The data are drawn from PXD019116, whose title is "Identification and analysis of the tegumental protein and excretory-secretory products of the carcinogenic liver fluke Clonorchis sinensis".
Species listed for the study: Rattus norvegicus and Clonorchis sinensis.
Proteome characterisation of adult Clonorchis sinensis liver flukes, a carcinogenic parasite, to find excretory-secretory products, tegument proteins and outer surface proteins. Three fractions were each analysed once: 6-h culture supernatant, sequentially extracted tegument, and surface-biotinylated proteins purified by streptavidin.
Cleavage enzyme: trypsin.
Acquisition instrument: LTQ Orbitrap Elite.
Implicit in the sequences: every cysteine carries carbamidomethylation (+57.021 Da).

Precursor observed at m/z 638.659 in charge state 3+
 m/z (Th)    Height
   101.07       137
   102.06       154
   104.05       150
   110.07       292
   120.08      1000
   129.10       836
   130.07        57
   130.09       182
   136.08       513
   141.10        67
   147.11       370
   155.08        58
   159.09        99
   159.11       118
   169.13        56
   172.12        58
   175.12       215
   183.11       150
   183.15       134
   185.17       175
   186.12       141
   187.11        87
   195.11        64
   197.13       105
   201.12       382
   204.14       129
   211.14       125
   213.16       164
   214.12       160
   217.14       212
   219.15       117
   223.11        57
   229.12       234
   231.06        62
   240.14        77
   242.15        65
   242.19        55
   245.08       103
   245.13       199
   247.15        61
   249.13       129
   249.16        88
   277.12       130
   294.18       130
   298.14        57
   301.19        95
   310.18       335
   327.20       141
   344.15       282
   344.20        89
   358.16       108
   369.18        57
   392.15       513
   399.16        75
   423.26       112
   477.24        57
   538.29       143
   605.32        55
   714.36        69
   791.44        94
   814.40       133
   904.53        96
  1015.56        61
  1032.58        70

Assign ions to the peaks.
* 147.11 = y1 +K
* 310.18 = y2 +Y
* 423.26 = y3 +L
* 538.29 = y4 +D
* 814.40 = y6 +FE
* 229.12 = b2 +LD
* 344.15 = b3 +D
* 129.10 = y1-H2O
* 130.09 = y1-NH3
* 201.12 = a2
* 358.16 = internal EDL
* 392.15 = internal FED
* 102.06 = E immonium
* 120.08 = F immonium
* 136.08 = Y immonium

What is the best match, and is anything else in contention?
* LDDIKEAESVFEDLYK: 0.99

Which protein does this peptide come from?
Chloride intracellular channel exc-4 (CLF_104559, H2KQR6, Clonorchis sinensis), residues 124 to 139.

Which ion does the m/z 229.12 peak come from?
m/z 229.12 is b2: the first 2 residues (LD), charge 1+.

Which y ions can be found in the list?
y1, y2, y3, y4 and y6.